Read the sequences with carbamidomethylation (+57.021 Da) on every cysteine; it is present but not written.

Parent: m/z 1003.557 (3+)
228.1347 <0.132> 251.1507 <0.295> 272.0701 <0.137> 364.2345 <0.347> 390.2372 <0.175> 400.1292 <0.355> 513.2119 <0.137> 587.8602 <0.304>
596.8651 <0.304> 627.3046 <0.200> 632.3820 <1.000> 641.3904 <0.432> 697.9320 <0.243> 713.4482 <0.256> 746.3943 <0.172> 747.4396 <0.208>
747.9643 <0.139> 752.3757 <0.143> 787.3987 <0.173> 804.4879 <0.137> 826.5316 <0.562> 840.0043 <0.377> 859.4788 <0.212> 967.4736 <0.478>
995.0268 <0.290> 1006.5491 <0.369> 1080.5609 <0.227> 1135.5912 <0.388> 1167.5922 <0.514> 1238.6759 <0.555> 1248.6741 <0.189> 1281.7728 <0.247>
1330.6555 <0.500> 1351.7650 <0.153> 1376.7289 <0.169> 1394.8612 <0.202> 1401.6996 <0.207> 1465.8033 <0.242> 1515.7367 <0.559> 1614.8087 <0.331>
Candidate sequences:
1. LHILHVLPISSAIVNAYSLGYDEIKDK (almost certain, 99%)
Modifications: none | Explained intensity: 53% | Bond coverage: 13 of 26 | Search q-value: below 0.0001 | Protein match: Universal stress protein (GPY51_08175, A0A6L9JL18) | Position in protein: 35-61 | Neutral mass: 3007.649 Da
Peak identities: 251.1507 = b2, 364.2345 = b3, 390.2372 = y3, 596.8651 = b11-H2O²⁺, 641.3904 = b12²⁺, 697.9320 = b13²⁺, 713.4482 = b6, 804.4879 = b15²⁺, 826.5316 = b7, 840.0043 = b16²⁺, 967.4736 = y8, 1080.5609 = y9, 1167.5922 = y10, 1281.7728 = b12, 1330.6555 = y11, 1394.8612 = b13, 1401.6996 = y12, 1515.7367 = y13, 1614.8087 = y14
Probable co-eluting peptide: QVWQNLGSTFVSATLLSR/2 at m/z 1004.04, with 228.1347 = b2, 747.4396 = y7, 1238.6759 = y12, 1351.7650 = y13, 1465.8033 = y14

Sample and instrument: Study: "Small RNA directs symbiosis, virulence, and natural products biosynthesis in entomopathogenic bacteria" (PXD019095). In terms of species, the sample is from Photorhabdus laumondii. The sample was digested using trypsin. The measurements were made on Q Exactive.